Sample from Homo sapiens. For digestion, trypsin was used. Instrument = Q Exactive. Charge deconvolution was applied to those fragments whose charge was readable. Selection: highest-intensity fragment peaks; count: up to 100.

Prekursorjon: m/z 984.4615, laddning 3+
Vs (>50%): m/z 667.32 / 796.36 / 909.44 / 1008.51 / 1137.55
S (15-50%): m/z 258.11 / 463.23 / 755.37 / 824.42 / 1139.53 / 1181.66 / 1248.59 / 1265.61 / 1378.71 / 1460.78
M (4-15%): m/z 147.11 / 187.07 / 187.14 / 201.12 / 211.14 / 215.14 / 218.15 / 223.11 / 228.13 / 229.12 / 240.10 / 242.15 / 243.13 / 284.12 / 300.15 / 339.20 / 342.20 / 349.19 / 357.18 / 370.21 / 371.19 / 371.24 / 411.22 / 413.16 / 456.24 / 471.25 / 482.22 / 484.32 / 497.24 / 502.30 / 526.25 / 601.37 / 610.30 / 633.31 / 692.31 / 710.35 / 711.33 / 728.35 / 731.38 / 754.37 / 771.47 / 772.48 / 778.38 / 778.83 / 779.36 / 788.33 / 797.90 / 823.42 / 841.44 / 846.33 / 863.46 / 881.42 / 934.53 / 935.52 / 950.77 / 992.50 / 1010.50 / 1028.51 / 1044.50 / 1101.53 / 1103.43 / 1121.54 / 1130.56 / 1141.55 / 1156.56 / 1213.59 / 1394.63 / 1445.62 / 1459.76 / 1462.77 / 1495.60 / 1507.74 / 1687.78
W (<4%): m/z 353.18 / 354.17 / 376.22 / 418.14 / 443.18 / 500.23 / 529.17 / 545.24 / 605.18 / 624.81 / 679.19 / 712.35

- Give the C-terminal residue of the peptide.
  Lysine, i.e. K.

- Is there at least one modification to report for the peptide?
  No, none.

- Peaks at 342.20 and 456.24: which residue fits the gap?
  With a residue mass of 114.04, asparagine (N) matches the gap of 114.04.

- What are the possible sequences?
  LDLNGNTLGEEGCEQLQEVLEGFNMAK
Match probability: 0.99
Also possible: nothing close

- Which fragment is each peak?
  - y(8), 909.44
- y(6), 667.32
- y(7), 796.36
- y(10), 1137.55
- y(9), 1008.51
- y(11), 1265.61
- y(4), 463.23
- y(11)-NH3, 1248.59
- b(8)-NH3, 824.42
- EQ internal, 258.11
- y(12), 1378.71
- b(11)-NH3, 1139.53
- b(7)-NH3, 711.33
- b(8), 841.44
- y(3), 349.19
- y(2), 218.15
- y(5), 610.30
- EQ-H2O internal, 240.10
- a(2), 201.12
- QL internal, 242.15
- b(2), 229.12
- b(4), 456.24
- b(7), 728.35
- b(14), 1445.62
- b(8)-H2O, 823.42
- QLQ internal, 370.21
- b(7)-H2O, 710.35
- LE internal, 243.13
- LN internal, 228.13
- LGE internal, 300.15
- y(1), 147.11
- GE internal, 187.07
- TL internal, 215.14
- b(3), 342.20
- QEV internal, 357.18
- TL-CO internal, 187.14
- y(11)++, 633.31
- EQL internal, 371.19
- b(9)-NH3, 881.42
- EQL-H2O internal, 353.18

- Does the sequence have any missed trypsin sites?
  No.